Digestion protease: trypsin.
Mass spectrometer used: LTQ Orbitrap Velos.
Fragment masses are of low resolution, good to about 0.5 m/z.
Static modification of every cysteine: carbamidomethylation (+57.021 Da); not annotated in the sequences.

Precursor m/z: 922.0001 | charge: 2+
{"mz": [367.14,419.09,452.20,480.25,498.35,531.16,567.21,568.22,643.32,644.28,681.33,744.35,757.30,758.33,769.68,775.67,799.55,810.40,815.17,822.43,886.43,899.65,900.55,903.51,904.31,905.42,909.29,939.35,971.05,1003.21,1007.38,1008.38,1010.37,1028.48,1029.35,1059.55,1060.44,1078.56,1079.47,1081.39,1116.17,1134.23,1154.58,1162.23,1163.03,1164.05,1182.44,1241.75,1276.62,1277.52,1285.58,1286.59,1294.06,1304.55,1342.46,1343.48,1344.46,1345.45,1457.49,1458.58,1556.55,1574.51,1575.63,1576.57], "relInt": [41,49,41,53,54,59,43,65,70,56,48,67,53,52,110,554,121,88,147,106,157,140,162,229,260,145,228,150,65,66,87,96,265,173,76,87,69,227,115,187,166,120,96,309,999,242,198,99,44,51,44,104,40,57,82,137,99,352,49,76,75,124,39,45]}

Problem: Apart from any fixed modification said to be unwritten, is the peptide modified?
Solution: Yes. To report: a heavy SILAC label on K18.

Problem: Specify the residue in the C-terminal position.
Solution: Lysine (K).

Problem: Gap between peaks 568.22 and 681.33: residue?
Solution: The distance between the peaks is 113.11, which fits the residue mass of leucine or isoleucine (L/I), 113.08.

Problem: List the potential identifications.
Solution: LLGTIYTAAEEIEAVGGK(+8) (confidence 0.99)

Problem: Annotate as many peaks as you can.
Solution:
- y(6)+, 568.22
- y(7)+, 681.33
- y(8)+, 810.40
- y(9)+, 939.35
- y(10)+, 1010.37
- y(11)+, 1081.39
- y(12)+, 1182.44
- y(13)+, 1345.45
- y(14)+, 1458.58
- b(5)+, 498.35
- b(9)+, 904.31
- b(11)+, 1162.23
- b(15)+, 1574.51
- b(4)-H2O+, 367.14
- b(5)-H2O+, 480.25
- b(6)-H2O+, 643.32
- b(7)-H2O+, 744.35
- b(8)-H2O+, 815.17
- b(9)-H2O+, 886.43
- b(14)-H2O+, 1457.49
- b(15)-H2O+, 1556.55
- b(9)+ iso1, 905.42
- b(15)+ iso1, 1575.63

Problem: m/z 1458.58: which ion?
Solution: The peak at m/z 1458.58 is y(14)+: the last 14 residues (IYTAAEEIEAVGGK), charge 1+.

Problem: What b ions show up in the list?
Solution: b5, b9, b11 and b15.